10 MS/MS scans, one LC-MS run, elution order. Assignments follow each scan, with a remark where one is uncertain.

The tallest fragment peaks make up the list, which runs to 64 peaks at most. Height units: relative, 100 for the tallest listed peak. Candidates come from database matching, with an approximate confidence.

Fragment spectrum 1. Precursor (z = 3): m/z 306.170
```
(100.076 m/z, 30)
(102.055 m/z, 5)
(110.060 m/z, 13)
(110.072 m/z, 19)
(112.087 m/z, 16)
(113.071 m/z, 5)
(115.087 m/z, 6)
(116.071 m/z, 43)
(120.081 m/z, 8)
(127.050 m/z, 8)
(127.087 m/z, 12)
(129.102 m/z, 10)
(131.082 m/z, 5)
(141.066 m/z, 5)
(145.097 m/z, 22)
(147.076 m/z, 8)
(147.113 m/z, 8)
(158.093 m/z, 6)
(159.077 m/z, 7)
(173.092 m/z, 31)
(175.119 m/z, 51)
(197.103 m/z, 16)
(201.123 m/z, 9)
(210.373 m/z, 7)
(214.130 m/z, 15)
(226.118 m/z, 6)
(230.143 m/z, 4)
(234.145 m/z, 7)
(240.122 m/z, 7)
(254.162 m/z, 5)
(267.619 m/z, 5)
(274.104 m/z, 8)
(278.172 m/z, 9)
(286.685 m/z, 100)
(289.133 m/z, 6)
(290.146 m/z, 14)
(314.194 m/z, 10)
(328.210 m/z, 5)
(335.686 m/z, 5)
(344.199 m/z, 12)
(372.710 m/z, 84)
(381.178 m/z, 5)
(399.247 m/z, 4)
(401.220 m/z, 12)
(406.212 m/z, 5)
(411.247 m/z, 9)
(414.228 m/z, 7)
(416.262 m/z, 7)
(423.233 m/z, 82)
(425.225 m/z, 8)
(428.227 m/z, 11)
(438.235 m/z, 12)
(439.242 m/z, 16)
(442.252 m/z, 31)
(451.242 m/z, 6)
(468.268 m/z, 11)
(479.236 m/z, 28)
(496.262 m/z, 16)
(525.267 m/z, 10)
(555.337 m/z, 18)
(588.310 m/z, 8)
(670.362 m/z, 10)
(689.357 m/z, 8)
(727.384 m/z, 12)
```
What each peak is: 286.685 is y4++ | 372.710 is y6++ | 423.233 is y7++ | 175.119 is y1 | 173.092 is b2 | 442.252 is y3-NH3 | 145.097 is a2 | 555.337 is y4-NH3 | 112.087 is immonium R-NH3 | 344.199 is y5++ | 727.384 is y6-NH3 | 314.194 is y2-NH3 | 670.362 is y5-NH3 | 278.172 is y4-NH3++ | 274.104 is internal TGD | 159.077 is internal TG | 414.228 is y7-H2O++ | 158.093 is y1-NH3 | 131.082 is internal TG-CO | 335.686 is y5-NH3++ | 141.066 is internal TG-H2O | 230.143 is y3++
Proposed peptide: ATGDLQRR
Probability: 99%
Alternatives: none
Share of listed intensity explained: 54%
Bond coverage: 6 of 7
Observed mass: 915.488 Da
Order taken from the database: Q6-R7

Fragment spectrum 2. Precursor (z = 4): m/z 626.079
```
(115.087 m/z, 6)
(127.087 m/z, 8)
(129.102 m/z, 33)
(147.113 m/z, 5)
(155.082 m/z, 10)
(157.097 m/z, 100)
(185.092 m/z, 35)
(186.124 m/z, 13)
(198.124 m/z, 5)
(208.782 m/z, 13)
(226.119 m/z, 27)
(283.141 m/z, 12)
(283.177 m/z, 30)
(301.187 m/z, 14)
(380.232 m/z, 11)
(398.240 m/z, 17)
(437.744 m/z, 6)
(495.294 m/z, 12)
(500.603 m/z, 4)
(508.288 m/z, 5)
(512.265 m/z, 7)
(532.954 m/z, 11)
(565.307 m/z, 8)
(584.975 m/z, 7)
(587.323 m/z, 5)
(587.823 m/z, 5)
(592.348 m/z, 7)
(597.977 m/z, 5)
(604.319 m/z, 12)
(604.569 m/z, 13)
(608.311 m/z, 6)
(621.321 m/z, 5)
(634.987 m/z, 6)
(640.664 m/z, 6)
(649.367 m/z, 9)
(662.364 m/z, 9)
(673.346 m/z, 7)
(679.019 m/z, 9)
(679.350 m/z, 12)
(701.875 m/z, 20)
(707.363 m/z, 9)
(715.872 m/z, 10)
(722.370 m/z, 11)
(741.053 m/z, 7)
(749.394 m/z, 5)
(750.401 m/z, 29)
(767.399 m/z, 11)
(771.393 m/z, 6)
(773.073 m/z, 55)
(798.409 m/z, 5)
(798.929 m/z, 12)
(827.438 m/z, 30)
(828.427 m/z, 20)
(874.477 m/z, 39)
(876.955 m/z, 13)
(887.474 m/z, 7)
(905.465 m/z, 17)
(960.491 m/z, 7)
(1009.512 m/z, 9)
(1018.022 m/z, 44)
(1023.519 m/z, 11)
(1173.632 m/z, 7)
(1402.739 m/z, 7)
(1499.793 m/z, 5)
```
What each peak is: 157.097 is a2 | 773.073 is y23+++ | 1018.022 is y20++ | 874.477 is y9 | 185.092 is b2 | 129.102 is y1-H2O | 283.177 is y3-H2O | 226.119 is internal PQ | 828.427 is y16++ | 905.465 is y18++ | 398.240 is y4 | 301.187 is y3 | 876.955 is y17++ | 186.124 is y2-H2O | 604.569 is y24++++ iso1 | 604.319 is y24++++ | 679.350 is y20+++ iso1 | 283.141 is internal PQG | 495.294 is y5 | 380.232 is y4-H2O | 155.082 is internal PG | 715.872 is y14++ | 649.367 is y7 | 1009.512 is y20-NH3++ | 679.019 is y20+++ | 707.363 is y14-NH3++ | 565.307 is internal PGKPQG | 127.087 is internal PG-CO | 584.975 is y17+++ | 592.348 is y6 | 1173.632 is y12 | 960.491 is y19-H2O++ | 771.393 is y15-NH3++ | 437.744 is y9++ | 147.113 is y1 | 587.823 is y12++ iso1 | 587.323 is y12++ | 508.288 is internal PGKPQ | 749.394 is b8 | 198.124 is internal PQ-CO
Proposed peptide: SPPGKPQGPPQQEGNKPQGPPPPGK
Probability: 99%
Alternatives: none
Share of listed intensity explained: 74%
Bond coverage: 15 of 24
Observed mass: 2500.287 Da
Order taken from the database: P3-K5, P6-Q7, P10-Q11, Q12-E13, G14-K16, P17-Q18, P23-G24

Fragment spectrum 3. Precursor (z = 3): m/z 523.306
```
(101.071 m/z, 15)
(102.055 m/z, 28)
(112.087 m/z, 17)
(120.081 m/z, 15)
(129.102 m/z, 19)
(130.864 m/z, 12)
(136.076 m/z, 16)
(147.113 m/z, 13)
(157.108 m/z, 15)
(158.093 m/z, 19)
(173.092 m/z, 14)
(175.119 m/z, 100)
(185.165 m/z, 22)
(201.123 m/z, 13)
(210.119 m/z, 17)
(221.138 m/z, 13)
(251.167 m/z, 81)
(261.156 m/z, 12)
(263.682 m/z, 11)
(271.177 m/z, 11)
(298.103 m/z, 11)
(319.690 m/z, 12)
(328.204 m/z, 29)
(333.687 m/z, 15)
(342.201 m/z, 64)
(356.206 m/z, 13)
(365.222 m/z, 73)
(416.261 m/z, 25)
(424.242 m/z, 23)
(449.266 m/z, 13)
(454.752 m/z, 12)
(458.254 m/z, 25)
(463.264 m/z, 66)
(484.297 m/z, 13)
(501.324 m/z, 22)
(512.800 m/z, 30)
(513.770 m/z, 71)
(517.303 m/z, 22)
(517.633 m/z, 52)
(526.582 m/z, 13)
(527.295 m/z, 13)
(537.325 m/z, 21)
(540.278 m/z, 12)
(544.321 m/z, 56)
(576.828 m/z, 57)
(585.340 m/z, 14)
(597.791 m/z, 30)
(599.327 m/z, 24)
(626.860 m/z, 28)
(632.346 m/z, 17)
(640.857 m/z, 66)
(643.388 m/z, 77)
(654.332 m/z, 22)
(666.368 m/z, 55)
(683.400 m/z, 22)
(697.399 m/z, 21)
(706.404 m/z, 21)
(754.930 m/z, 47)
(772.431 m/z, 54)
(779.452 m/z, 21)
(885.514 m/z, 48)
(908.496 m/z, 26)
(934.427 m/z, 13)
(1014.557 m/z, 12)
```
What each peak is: 175.119 is y1 | 643.388 is y5 | 640.857 is b10++ | 463.264 is b7++ | 342.201 is b5++ | 576.828 is b9++ | 544.321 is y4 | 666.368 is b5-NH3 | 772.431 is y6 | 517.633 is precursor-NH3+++ | 885.514 is y7 | 512.800 is b8++ | 102.055 is immonium E | 908.496 is b7-NH3 | 416.261 is y3 | 424.242 is b3-NH3 | 683.400 is b5 | 517.303 is precursor-H2O+++ | 697.399 is b11++ | 779.452 is b6-NH3 | 706.404 is y11++ | 537.325 is b4-NH3 | 158.093 is y1-NH3 | 112.087 is immonium R-NH3 | 632.346 is b10-NH3++ | 101.071 is immonium Q | 157.108 is b2++ | 333.687 is b5-NH3++ | 221.138 is b3++ | 527.295 is y4-NH3 | 1014.557 is y8 | 454.752 is b7-NH3++ | 271.177 is y2-NH3
Proposed peptide: RRQLELEVQQLR
Probability: 99%
Alternatives: none
Share of listed intensity explained: 60%
Bond coverage: 11 of 11
Observed mass: 1566.896 Da
Order taken from the database: none

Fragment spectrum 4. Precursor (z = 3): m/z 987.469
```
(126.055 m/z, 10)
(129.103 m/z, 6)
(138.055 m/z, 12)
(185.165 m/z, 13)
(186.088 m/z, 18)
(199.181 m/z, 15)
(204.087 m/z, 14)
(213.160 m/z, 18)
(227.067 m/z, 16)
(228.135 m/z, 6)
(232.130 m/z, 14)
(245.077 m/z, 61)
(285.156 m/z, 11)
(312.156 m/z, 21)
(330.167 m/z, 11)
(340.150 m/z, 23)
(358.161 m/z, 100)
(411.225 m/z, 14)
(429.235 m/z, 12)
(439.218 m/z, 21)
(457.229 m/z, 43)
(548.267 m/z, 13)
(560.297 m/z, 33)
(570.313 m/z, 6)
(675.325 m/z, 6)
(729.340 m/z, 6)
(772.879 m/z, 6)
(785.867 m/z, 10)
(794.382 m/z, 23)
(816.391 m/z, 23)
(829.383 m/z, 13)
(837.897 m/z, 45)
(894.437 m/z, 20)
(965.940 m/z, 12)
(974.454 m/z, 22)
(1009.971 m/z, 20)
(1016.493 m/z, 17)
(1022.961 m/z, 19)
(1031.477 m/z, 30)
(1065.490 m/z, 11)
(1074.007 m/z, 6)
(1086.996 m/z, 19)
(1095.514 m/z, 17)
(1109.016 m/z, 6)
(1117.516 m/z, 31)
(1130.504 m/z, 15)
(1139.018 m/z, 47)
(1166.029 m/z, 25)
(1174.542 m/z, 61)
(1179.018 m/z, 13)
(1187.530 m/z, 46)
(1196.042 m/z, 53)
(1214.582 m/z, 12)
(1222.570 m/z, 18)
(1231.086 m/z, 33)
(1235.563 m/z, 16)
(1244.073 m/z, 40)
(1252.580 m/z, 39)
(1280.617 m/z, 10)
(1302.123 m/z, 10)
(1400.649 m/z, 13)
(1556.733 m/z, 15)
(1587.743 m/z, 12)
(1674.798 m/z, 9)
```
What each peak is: 358.161 is b3 | 245.077 is b2 | 1196.042 is y20++ | 1139.018 is y19++ | 1187.530 is y20-NH3++ | 837.897 is y14++ | 457.229 is b4 | 1244.073 is y21-NH3++ | 1252.580 is y21++ | 560.297 is y4 | 1031.477 is y17++ | 340.150 is b3-H2O | 794.382 is y13++ | 974.454 is y16++ | 439.218 is b4-H2O | 894.437 is y15++ | 1022.961 is y17-NH3++ | 1086.996 is y18-NH3++ | 213.160 is internal IV | 1095.514 is y18++ | 227.067 is b2-H2O | 1130.504 is y19-NH3++ | 185.165 is internal IV-CO | 829.383 is y14-NH3++ | 1587.743 is y13 | 965.940 is y16-NH3++ | 429.235 is a4 | 330.167 is a3 | 785.867 is y13-NH3++ | 1302.123 is y22++ | 1674.798 is y14 | 675.325 is y5 | 570.313 is b5 | 228.135 is internal LN | 129.103 is y1-H2O
Proposed peptide: EDIVLNSQNC(cam)ISPSETRN(deam)QVDRC(cam)PK
Probability: 60%
Alternatives: EDIVLNSQNC(cam)ISPSETRNQ(deam)VDRC(cam)PK (prob. 35%)
Observed mass: 2959.385 Da

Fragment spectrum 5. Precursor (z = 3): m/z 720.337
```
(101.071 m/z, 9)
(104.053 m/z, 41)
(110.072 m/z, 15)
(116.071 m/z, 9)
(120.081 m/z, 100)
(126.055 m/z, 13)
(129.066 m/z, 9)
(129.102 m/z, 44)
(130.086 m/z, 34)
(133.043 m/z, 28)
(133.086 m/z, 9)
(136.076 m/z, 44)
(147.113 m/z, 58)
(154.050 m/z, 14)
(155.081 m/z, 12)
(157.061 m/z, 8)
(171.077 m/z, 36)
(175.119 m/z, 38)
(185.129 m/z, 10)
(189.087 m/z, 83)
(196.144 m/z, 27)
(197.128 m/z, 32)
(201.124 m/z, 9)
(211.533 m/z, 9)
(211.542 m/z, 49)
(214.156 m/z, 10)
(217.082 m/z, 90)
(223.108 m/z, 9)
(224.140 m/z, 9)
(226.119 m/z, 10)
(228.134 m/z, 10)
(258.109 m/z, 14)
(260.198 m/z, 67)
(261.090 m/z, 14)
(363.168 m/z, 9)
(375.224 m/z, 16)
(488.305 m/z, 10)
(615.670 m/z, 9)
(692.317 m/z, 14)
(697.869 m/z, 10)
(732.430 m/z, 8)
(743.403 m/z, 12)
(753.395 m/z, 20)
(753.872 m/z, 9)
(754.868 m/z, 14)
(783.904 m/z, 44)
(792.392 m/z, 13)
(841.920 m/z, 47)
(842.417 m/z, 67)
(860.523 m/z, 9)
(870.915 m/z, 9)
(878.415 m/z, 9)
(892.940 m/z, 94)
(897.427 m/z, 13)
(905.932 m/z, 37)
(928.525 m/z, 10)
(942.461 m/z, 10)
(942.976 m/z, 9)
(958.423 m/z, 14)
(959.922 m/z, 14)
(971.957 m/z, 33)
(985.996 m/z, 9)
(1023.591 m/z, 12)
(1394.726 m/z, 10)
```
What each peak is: 217.082 is b2 | 189.087 is a2 | 260.198 is y2 | 842.417 is y13++ iso1 | 147.113 is y1 | 841.920 is y13++ | 136.076 is immonium Y | 129.102 is y1-H2O | 104.053 is immonium M | 130.086 is y1-NH3 | 971.957 is y15++ | 133.043 is immonium C(cam) | 753.395 is y12-NH3++ | 375.224 is y3 | 897.427 is y14-H2O++ | 1023.591 is y8 | 697.869 is y11++ | 1394.726 is y11 | 488.305 is y4 | 860.523 is y7 | 101.071 is immonium Q | 732.430 is y6
Proposed peptide: SEMEC(cam)QNQEYKMLLDIK
Probability: 99%
Alternatives: none
Share of listed intensity explained: 48%
Bond coverage: 10 of 16
Observed mass: 2157.989 Da
Order taken from the database: S1-E2, M3-E4, C5-Q6, N7-E9, M12-L13

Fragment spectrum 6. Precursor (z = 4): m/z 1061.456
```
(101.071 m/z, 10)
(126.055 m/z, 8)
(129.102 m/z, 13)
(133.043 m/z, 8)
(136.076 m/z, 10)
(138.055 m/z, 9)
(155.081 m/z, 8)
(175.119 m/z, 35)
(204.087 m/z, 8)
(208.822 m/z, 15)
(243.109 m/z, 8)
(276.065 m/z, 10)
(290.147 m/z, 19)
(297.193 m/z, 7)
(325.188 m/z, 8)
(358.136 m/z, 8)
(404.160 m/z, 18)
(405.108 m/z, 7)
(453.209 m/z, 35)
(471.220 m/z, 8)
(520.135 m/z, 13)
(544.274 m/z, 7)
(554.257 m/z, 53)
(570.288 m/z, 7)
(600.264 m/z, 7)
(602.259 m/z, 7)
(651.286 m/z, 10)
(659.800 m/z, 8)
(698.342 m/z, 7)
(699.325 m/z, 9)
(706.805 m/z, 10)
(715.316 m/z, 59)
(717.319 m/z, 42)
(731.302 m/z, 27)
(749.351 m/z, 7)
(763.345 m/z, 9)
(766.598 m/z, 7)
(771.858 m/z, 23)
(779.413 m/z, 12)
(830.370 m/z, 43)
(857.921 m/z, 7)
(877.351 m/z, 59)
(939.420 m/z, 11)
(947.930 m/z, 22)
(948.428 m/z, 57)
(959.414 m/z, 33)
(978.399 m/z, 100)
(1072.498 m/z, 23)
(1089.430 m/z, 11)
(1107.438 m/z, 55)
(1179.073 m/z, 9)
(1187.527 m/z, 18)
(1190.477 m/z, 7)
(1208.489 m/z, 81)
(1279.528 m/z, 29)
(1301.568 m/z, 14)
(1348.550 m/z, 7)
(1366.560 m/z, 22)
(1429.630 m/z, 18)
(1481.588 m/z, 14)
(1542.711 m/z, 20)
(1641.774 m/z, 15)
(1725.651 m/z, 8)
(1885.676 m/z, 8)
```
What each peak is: 978.399 is y7 | 1208.489 is y9 | 877.351 is y6 | 715.316 is b12++ | 1107.438 is y8 | 554.257 is y4 | 830.370 is b7 | 717.319 is y5 | 175.119 is y1 | 453.209 is y3 | 959.414 is b8 | 1279.528 is y10 | 731.302 is b6 | 771.858 is b13++ | 1072.498 is b9 | 1366.560 is y11 | 1542.711 is b13 | 290.147 is y2 | 404.160 is b3 | 1187.527 is b10 | 1429.630 is b12 | 1641.774 is b14 | 1481.588 is y12 | 1301.568 is b11 | 520.135 is internal C(cam)DED | 1089.430 is y8-H2O | 706.805 is b12-NH3++ | 136.076 is immonium Y | 651.286 is b11++ | 276.065 is internal C(cam)D | 101.071 is immonium Q | 1179.073 is b21++ | 763.345 is b13-NH3++ | 471.220 is internal LDNQ | 1725.651 is y14 | 358.136 is internal DNQ | 243.109 is internal NQ | 133.043 is immonium C(cam) | 1885.676 is y15 | 1190.477 is y9-H2O | 1348.550 is y11-H2O | 405.108 is internal C(cam)DE | 602.259 is b5
Proposed peptide: KC(cam)DPTEVELDNQIVTATQSNIC(cam)DEDSATETC(cam)YTYDR with an M+1 precursor
Probability: 35%
Alternatives: KC(cam)DPTEVELDNQIVTATQSN(deam)IC(cam)DEDSATETC(cam)YTYDR (prob. 30%); KC(cam)DPTEVELDNQIVTATQ(deam)SNIC(cam)DEDSATETC(cam)YTYDR (prob. 25%)
Observed mass: 4241.795 Da (M+1 peak)

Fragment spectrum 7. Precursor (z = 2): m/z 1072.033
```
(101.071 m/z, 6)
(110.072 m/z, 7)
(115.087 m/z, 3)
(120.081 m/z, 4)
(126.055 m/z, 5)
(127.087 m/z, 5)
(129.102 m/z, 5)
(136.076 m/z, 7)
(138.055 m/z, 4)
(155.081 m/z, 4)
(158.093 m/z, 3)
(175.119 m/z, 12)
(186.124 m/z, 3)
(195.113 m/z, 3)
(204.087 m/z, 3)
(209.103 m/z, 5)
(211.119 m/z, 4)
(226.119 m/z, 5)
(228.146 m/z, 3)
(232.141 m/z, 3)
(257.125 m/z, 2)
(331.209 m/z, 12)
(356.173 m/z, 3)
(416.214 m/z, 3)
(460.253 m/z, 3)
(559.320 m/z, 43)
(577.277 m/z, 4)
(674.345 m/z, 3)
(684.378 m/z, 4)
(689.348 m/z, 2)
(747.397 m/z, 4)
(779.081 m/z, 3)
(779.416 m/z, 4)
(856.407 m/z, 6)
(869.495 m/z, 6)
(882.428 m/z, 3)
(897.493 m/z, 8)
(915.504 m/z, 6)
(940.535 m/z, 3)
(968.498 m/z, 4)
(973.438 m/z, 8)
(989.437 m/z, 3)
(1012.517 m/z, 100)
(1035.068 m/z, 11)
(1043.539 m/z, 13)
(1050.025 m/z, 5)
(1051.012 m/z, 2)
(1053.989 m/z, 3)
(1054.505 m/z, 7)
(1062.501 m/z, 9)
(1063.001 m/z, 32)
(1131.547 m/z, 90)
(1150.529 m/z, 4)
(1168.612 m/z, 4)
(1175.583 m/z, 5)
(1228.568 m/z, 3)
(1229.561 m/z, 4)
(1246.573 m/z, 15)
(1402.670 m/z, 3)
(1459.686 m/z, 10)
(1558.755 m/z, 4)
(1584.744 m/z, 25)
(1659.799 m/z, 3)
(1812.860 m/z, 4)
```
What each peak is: 1012.517 is b10 | 1131.547 is y9 | 559.320 is y5 | 1584.744 is b14 | 1246.573 is y10 | 175.119 is y1 | 331.209 is y3 | 1459.686 is y13 | 897.493 is b9 | 136.076 is immonium Y | 869.495 is a9 | 101.071 is immonium Q | 1175.583 is b11 | 1812.860 is b16 | 211.119 is b2-NH3 | 120.081 is immonium F | 684.378 is b6 | 1558.755 is y14 | 1402.670 is y12 | 674.345 is y6 | 232.141 is y2 | 158.093 is y1-NH3 | 1659.799 is y15 | 1228.568 is y10-H2O | 228.146 is b2 | 460.253 is y4 | 257.125 is internal QQ
Proposed peptide: ARQQTVGGVN(deam)YFFDVEVGR
Probability: 99%
Alternatives: none
Share of listed intensity explained: 66%
Bond coverage: 14 of 18
Observed mass: 2142.051 Da
Order taken from the database: A1-R2, G8-V9

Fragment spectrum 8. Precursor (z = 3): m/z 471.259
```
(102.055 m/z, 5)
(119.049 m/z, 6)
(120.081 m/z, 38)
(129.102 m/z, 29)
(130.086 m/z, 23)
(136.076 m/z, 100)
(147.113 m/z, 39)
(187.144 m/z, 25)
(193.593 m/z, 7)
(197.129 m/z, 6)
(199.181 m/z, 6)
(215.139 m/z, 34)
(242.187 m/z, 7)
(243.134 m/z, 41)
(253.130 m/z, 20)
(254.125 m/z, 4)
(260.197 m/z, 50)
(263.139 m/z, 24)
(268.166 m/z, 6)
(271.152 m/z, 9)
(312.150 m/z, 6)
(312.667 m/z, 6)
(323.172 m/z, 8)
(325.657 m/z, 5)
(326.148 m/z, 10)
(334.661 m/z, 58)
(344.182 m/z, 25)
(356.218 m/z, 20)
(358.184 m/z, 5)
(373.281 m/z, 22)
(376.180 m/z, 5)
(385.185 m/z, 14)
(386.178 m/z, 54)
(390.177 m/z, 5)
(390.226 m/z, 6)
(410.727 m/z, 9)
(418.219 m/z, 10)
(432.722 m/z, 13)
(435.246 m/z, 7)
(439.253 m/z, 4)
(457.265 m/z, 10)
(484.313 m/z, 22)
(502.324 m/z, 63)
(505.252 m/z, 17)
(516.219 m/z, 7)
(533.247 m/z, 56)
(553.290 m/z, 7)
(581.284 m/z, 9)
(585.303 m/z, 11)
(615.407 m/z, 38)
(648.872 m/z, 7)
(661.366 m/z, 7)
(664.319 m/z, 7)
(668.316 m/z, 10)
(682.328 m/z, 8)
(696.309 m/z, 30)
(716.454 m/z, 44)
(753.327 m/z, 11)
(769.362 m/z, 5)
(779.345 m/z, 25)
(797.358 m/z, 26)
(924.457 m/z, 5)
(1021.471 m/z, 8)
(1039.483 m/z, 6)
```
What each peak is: 136.076 is immonium Y | 502.324 is y4 | 533.247 is b4 | 386.178 is b3 | 260.197 is y2 | 716.454 is y6 | 243.134 is internal IE | 147.113 is y1 | 120.081 is immonium F | 615.407 is y5 | 215.139 is internal TI | 696.309 is b5 | 129.102 is y1-H2O | 797.358 is b6 | 779.345 is b6-H2O | 187.144 is y3++ | 344.182 is internal TIE | 130.086 is y1-NH3 | 484.313 is y4-H2O | 373.281 is y3 | 356.218 is internal IEI | 505.252 is a4 | 457.265 is internal TIEI | 668.316 is a5 | 418.219 is internal NRF | 271.152 is internal NR | 581.284 is internal NRFY | 1021.471 is b8-H2O | 242.187 is y2-H2O | 648.872 is y10++ | 516.219 is b4-NH3 | 193.593 is b3++ | 197.129 is internal TI-H2O | 1039.483 is b8 | 390.177 is b6-H2O++ | 358.184 is a3 | 769.362 is a6 | 102.055 is immonium E
Proposed peptide: N(deam)NRFYTIEILK
Probability: 85%
Alternatives: NN(deam)RFYTIEILK (prob. 15%)
Share of listed intensity explained: 77%
Bond coverage: 9 of 10
Observed mass: 1410.755 Da
Order taken from the database: N2-R3

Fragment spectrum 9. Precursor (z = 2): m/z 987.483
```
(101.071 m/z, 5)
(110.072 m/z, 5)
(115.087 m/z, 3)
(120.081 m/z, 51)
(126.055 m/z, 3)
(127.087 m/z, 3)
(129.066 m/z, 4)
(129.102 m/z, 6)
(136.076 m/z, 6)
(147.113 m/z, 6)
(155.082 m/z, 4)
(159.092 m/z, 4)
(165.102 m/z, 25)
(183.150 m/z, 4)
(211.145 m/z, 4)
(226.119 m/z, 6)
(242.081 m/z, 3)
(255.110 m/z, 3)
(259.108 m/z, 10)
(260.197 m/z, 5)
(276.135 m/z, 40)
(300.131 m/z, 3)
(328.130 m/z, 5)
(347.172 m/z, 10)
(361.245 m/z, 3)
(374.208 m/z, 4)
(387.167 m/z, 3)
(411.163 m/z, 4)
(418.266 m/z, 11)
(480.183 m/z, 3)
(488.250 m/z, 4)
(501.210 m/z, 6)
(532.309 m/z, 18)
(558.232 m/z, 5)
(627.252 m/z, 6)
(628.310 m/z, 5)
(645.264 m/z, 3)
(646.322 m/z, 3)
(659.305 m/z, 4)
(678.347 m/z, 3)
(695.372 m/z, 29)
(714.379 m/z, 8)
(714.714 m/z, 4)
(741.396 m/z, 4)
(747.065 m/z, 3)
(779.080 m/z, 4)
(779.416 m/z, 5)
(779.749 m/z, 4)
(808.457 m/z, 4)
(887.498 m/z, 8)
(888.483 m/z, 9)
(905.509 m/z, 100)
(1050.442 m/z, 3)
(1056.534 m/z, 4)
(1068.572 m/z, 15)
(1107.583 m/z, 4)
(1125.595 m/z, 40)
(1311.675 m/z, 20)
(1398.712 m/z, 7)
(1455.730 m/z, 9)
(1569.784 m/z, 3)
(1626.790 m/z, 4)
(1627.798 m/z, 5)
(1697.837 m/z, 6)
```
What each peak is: 905.509 is y8 | 120.081 is immonium F | 1125.595 is y10 | 276.135 is b2 | 695.372 is y6 | 1311.675 is y11 | 532.309 is y5 | 1068.572 is y9 | 418.266 is y4 | 259.108 is b2-NH3 | 347.172 is b3 | 888.483 is y8-NH3 | 1455.730 is y13 | 887.498 is y8-H2O | 1398.712 is y12 | 136.076 is immonium Y | 147.113 is y1 | 501.210 is b5-NH3 | 1697.837 is y16 | 129.102 is y1-H2O | 558.232 is b6-NH3 | 101.071 is immonium Q | 1627.798 is y15 iso1 | 260.197 is y2 | 1626.790 is y15 | 488.250 is internal PIYN | 211.145 is internal PI | 129.066 is internal AG | 374.208 is internal YPI | 159.092 is immonium W | 808.457 is y7 | 1107.583 is y10-H2O | 183.150 is internal PI-CO | 1050.442 is b10-H2O | 1569.784 is y14 | 678.347 is y6-NH3 | 645.264 is b7-NH3 | 387.167 is b4-NH3 | 646.322 is internal PIYNGT | 300.131 is internal AGNG | 361.245 is y3
Proposed peptide: FQAGNGSWGYPIYNGTLK with an M+1 precursor
Probability: 90%
Alternatives: none
Share of listed intensity explained: 80%
Bond coverage: 16 of 17
Observed mass: 1972.951 Da (M+1 peak)
Order taken from the database: F1-Q2

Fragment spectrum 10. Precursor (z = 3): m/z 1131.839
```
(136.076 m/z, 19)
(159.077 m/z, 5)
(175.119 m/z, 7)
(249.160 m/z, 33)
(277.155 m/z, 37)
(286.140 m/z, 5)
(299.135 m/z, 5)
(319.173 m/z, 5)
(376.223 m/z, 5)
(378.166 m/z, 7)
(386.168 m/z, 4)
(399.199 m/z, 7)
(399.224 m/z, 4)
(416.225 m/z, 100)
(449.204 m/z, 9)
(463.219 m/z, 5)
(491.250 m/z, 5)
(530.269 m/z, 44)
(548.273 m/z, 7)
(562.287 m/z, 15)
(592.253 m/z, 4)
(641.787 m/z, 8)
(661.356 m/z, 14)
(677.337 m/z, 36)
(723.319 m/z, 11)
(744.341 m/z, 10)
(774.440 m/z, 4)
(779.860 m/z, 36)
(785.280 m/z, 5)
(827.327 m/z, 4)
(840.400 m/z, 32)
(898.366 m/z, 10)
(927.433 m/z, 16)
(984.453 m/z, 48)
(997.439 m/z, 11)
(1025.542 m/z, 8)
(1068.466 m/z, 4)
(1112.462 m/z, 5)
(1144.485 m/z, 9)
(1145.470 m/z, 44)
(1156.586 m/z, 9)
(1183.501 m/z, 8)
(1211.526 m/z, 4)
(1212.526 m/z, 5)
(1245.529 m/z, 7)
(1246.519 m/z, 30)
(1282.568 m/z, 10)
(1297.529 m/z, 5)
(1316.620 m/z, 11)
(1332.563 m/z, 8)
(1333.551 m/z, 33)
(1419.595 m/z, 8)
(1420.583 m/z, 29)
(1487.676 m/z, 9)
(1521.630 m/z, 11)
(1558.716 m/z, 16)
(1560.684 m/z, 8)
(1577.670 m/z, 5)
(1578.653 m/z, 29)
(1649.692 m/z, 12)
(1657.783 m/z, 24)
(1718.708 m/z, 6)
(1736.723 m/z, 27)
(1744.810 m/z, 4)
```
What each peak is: 416.225 is y4 | 984.453 is y9 | 530.269 is y5 | 277.155 is b2 | 677.337 is y6 | 779.860 is b14++ | 249.160 is a2 | 840.400 is y7 | 1657.783 is b15 | 136.076 is immonium Y | 927.433 is y8 | 1558.716 is b14 | 562.287 is b5 | 661.356 is b6 | 1316.620 is b11 | 744.341 is b13++ | 1156.586 is b10 | 1144.485 is y10 | 449.204 is internal YVDA | 1487.676 is b13 | 1332.563 is y12 | 1025.542 is b9 | 1419.595 is y13 | 399.199 is y4-NH3 | 378.166 is internal YVD | 1245.529 is y11 | 175.119 is y1 | 1718.708 is y17-NH3 | 1577.670 is y15 | 286.140 is internal VDA | 376.223 is b3 | 491.250 is b4 | 159.077 is internal SA | 319.173 is y3 | 399.224 is internal DAVI | 1744.810 is b16 | 774.440 is b7
Proposed peptide: IYVDAVINHMC(cam)GNAVSAGTSSTC(cam)GSYFNPGSR with an M+1 precursor
Probability: 90%
Alternatives: none
Share of listed intensity explained: 65%
Bond coverage: 26 of 31
Observed mass: 3392.495 Da (M+1 peak)
Order taken from the database: I1-Y2, N8-H9, G12-N13, G18-T19, G30-S31

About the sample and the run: Source organism: Homo sapiens. The study compares the metaproteome (human and bacterial proteins) of chewing-stimulated saliva from patients with periodontitis, patients with dental caries and orally healthy individuals, with 10 subjects per group. Each saliva sample was analysed once by shotgun proteomics. Experimental condition: material: stimulated saliva; extract: LysC and trypsin digest; method: nano-LC C18 reversed phase, Q Exactive HF, top12 DDA HCD. The protease here was trypsin. Fragmentation by HCD.